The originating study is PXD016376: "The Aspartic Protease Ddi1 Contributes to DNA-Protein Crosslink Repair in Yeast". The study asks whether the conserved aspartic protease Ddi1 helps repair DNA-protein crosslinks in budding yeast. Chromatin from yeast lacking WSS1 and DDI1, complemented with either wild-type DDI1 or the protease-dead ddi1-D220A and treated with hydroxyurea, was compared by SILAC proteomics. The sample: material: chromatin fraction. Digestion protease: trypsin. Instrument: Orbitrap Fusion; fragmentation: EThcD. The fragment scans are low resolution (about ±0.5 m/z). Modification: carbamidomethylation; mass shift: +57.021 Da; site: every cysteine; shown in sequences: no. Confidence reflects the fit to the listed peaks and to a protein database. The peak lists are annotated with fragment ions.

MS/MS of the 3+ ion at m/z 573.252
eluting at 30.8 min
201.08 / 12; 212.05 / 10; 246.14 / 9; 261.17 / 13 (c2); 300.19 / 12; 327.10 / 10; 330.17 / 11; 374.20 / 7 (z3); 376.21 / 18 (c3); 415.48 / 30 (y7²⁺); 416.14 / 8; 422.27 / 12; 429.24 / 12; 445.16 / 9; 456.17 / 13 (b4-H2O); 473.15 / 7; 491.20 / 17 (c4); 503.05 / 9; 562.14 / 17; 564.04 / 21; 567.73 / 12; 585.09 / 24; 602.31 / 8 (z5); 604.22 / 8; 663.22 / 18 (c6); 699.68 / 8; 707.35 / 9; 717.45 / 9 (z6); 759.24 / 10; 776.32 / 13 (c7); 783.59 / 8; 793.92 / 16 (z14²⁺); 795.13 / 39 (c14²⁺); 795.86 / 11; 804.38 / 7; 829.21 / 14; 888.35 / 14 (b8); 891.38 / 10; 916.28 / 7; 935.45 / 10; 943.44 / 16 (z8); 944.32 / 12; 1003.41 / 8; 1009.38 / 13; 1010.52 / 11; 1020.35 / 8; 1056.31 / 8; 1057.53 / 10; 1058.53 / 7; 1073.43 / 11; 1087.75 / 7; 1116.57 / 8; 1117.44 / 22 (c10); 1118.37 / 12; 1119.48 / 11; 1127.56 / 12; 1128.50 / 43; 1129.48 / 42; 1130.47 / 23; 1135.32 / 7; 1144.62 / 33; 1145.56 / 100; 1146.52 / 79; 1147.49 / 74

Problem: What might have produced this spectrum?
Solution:
#1 DKDDDGLEPDVENEK - very high